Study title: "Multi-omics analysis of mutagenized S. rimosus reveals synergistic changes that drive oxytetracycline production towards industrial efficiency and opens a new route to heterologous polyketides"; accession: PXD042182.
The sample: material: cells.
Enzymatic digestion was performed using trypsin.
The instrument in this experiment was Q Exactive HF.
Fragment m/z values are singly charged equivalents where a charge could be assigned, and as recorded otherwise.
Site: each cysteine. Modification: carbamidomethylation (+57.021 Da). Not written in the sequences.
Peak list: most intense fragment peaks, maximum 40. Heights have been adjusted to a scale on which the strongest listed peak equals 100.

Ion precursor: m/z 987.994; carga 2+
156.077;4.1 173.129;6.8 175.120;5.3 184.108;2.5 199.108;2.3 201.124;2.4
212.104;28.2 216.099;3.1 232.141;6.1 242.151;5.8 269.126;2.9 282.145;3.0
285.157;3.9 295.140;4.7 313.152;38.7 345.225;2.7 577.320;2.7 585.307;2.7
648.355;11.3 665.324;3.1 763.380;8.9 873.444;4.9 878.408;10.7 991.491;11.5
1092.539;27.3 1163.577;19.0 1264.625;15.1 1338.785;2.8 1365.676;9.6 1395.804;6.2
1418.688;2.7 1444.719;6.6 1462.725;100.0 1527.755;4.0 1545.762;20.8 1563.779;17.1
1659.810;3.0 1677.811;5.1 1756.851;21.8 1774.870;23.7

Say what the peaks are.
a(2) (173.129), y(1) (175.120), internal PN-28 (184.108), internal TP (199.108), b(2) (201.124), internal PN (212.104), internal NT (216.099), y(2) (232.141), internal PNT-18 (295.140), internal PNT (313.152), y(3) (345.225), y(5) (577.320), y(6) (648.355), y(7) (763.380), y(8) (878.408), y(9) (991.491), y(10) (1092.539), y(11) (1163.577), y(12) (1264.625), y(13) (1365.676), y(14)-18 (1444.719), y(14) (1462.725), y(15)-18 (1545.762), y(15) (1563.779), y(16)-18 (1659.810), y(16) (1677.811), y(17)-18 (1756.851), y(17) (1774.870)

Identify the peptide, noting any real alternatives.
  SIPNTPTTATLDDATMIGR - 99%

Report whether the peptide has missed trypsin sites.
Missed cleavages: none.

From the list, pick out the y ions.
y1, y2, y3, y5, y6, y7, y8, y9, y10, y11, y12, y13, y14, y15, y16 and y17.

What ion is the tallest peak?
The peak at m/z 1462.725 comes from y(14), that is, the last 14 residues (PTTATLDDATMIGR), charge 1+.